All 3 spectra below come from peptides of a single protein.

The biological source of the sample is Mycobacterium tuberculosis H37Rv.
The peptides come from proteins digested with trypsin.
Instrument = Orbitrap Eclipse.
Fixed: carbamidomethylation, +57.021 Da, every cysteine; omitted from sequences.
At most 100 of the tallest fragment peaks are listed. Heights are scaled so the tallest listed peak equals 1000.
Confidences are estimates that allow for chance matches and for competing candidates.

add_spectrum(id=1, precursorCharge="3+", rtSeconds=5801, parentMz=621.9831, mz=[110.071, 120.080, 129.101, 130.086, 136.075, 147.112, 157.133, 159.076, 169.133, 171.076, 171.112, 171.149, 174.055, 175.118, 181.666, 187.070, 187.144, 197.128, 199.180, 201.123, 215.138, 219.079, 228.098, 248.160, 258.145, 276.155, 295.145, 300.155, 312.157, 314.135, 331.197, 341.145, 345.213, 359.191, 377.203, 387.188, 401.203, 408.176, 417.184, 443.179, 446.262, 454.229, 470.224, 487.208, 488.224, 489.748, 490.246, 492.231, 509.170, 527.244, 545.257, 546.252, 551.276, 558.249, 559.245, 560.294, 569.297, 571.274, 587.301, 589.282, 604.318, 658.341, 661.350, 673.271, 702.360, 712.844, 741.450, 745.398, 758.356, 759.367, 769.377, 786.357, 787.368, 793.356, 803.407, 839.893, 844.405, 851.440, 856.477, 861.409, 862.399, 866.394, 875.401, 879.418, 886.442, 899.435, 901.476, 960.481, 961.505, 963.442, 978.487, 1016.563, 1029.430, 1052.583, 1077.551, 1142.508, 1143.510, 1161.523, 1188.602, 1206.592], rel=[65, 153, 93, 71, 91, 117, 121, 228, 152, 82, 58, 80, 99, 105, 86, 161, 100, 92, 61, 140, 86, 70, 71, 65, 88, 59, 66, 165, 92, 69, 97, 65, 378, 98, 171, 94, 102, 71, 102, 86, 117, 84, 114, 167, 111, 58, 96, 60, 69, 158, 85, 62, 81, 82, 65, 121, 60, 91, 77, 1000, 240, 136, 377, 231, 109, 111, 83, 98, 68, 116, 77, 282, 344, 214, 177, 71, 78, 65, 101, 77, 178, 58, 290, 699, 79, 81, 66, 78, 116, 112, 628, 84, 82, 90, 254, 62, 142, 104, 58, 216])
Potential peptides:
- DAITSGIEVVW[Dioxidation]TNTPTK, 0.90
Ion assignments:
129.101  y1-H2O
130.086  y1-NH3
147.112  y1
159.076  a2
187.070  b2
248.160  y2
258.145  int. SGI
300.155  b3
345.213  y3
359.191  int. ITSG
387.188  int. SGIE
401.203  b4
446.262  y4
470.224  b5-H2O
489.748  y8 2+
527.244  b6-H2O
545.257  b6
546.252  int. EVVW[Dioxidation]
560.294  y5
658.341  b7
661.350  y6
769.377  b8-H2O
787.368  b8
861.409  y7-H2O
862.399  y7-NH3
879.418  y7
886.442  b9
960.481  y8-H2O
978.487  y8
1077.551  y9
1188.602  y10-H2O
1206.592  y10

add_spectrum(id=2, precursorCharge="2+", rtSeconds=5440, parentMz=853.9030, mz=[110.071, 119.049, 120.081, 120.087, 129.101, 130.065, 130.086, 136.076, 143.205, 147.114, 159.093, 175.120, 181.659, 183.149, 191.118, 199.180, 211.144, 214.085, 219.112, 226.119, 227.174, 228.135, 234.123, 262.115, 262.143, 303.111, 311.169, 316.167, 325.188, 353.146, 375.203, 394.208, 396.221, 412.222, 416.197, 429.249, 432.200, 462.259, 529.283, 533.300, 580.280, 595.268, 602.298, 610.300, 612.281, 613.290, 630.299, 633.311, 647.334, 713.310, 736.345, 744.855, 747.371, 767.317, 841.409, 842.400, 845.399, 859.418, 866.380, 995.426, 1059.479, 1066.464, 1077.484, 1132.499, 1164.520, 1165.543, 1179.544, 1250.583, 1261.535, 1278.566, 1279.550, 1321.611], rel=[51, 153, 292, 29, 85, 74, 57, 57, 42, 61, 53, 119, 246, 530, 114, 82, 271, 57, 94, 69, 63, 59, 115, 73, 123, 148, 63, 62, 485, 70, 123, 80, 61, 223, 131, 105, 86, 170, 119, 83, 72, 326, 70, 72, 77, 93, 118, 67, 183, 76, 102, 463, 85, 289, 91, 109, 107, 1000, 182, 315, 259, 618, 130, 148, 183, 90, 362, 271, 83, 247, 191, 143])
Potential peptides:
- FAPLNSW[Dioxidation]PDNASLDK, 0.90
Ion assignments:
120.081  imm F
129.101  y1-H2O
130.086  y1-NH3
147.114  y1
159.093  imm W
191.118  a2
219.112  b2
262.143  y2
316.167  b3
325.188  int. PLN
412.222  int. PLNS
429.249  b4
462.259  y4
533.300  y5
647.334  y6
736.345  y13-NH3 2+
744.855  y13 2+
841.409  y8-H2O
842.400  y8-NH3
845.399  p-NH3 2+
859.418  y8
1059.479  y9-H2O
1077.484  y9
1164.520  y10
1261.535  y11-NH3
1278.566  y11

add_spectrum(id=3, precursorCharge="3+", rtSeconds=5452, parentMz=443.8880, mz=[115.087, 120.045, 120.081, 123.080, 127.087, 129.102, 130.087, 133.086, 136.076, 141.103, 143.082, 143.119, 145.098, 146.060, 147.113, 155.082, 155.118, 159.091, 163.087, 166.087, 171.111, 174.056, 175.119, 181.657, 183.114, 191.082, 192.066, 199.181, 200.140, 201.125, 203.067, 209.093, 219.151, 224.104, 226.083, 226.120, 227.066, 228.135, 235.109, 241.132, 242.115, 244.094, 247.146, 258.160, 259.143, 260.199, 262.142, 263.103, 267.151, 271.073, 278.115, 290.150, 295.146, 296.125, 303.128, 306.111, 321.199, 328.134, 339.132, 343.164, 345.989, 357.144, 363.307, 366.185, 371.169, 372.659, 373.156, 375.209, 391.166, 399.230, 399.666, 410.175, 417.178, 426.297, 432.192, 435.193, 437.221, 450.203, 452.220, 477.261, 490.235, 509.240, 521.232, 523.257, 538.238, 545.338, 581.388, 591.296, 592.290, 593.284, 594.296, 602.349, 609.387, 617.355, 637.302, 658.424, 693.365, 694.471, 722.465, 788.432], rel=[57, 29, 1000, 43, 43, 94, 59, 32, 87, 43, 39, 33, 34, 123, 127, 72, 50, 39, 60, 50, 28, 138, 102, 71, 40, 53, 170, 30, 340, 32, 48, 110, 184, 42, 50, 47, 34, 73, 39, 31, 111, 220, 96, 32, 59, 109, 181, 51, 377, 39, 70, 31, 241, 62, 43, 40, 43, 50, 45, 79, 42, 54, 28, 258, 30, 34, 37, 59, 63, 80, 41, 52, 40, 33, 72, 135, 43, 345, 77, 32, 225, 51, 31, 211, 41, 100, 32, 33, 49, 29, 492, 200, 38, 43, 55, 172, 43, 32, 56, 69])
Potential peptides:
- FVQDFVAAW[Trp->Kynurenin]DK, 0.90
Ion assignments:
120.081  imm F
129.102  y1-H2O
130.087  y1-NH3
147.113  y1
159.091  imm W
219.151  a2
247.146  b2
262.142  y2
343.164  int. VQD
375.209  b3
391.166  int. QDF
435.193  y3-NH3
452.220  y3
490.235  b4
523.257  y4
594.296  y5
637.302  b5
693.365  y6

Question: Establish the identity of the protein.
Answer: Catalase-peroxidase (katG, P9WIE5).

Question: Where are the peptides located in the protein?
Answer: FAPLNSWPDNASLDK (129-143), DAITSGIEVVWTNTPTK (311-327), FVQDFVAAWDK (720-730).

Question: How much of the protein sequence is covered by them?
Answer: That is 43 of 740 residues, so 6%.